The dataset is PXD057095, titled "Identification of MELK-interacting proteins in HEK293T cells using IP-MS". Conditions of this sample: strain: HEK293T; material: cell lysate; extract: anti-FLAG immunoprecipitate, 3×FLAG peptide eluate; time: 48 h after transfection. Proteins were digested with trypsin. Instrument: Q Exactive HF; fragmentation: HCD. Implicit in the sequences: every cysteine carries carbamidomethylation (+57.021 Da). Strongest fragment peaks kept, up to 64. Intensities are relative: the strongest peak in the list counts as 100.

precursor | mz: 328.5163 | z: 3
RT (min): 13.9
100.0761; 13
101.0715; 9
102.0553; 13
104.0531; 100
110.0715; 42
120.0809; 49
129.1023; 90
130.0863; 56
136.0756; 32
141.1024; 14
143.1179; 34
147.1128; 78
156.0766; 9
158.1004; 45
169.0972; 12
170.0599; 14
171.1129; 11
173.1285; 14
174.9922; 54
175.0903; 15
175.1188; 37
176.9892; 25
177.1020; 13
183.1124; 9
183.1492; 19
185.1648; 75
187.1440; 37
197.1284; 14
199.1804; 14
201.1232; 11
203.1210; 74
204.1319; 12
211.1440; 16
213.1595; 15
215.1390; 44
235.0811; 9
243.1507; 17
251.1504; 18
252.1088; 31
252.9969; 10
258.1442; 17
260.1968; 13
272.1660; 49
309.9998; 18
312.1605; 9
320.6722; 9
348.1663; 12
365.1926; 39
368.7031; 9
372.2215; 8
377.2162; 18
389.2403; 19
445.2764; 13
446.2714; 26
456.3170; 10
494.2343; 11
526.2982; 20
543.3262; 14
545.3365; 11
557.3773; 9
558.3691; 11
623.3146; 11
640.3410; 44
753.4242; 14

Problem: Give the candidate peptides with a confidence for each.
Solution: MVINHLEK (99%)

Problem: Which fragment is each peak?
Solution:
mz,ion
102.0553,imm. E
104.0531,imm. M
110.0715,imm. H
129.1023,y1-H2O
130.0863,y1-NH3
147.1128,y1
203.1210,a2
258.1442,y2-H2O
312.1605,y5-NH3^2
320.6722,y5^2
365.1926,internal INH
368.7031,y6-NH3^2
377.2162,y6^2
389.2403,y3
494.2343,internal NHLE
526.2982,y4
623.3146,y5-NH3
640.3410,y5
753.4242,y6

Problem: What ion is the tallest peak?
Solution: The signal at m/z 104.0531 is annotated imm. M: the immonium ion of methionine.

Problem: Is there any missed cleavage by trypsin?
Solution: No missed sites.